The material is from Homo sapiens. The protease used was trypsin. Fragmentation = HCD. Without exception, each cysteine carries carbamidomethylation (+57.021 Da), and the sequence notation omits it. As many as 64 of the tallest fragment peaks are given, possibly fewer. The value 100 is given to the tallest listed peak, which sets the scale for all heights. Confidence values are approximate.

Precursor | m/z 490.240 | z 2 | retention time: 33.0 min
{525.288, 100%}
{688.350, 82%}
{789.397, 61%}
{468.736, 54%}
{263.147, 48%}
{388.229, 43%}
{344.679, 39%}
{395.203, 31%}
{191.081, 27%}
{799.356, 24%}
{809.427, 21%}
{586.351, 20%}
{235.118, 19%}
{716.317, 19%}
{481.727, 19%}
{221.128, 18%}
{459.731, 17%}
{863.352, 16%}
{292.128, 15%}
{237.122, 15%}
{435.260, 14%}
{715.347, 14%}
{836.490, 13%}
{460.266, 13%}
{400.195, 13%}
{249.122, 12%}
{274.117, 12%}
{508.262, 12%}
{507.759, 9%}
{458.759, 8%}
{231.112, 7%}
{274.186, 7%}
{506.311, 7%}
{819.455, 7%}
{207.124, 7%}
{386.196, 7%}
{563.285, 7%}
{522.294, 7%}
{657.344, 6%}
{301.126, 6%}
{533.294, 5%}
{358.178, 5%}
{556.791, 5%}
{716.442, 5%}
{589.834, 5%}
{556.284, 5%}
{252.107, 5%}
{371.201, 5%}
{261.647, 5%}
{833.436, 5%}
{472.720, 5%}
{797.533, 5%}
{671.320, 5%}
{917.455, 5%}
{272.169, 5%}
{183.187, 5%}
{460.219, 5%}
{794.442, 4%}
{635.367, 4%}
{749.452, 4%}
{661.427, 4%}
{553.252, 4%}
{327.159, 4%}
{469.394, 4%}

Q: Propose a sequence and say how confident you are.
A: (carb)-FTYHNVR (99%)

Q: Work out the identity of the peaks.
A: 191.081 [b_1+], 252.107 [int(HN)], 263.147 [y_4++], 274.117 [b_2-H2O+], 274.186 [y_2+], 292.128 [b_2+], 301.126 [int(YH)], 344.679 [y_5++], 371.201 [y_3-NH3+], 386.196 [y_6-H2O++], 388.229 [y_3+], 395.203 [y_6++], 481.727 [precursor-NH3++], 508.262 [y_4-NH3+], 525.288 [y_4+], 671.320 [y_5-NH3+], 688.350 [y_5+], 789.397 [y_6+]

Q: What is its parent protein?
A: Protein phosphatase Slingshot homolog 3 (SSH3, Q8TE77), residues 373 to 379.

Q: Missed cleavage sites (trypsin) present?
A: There are none.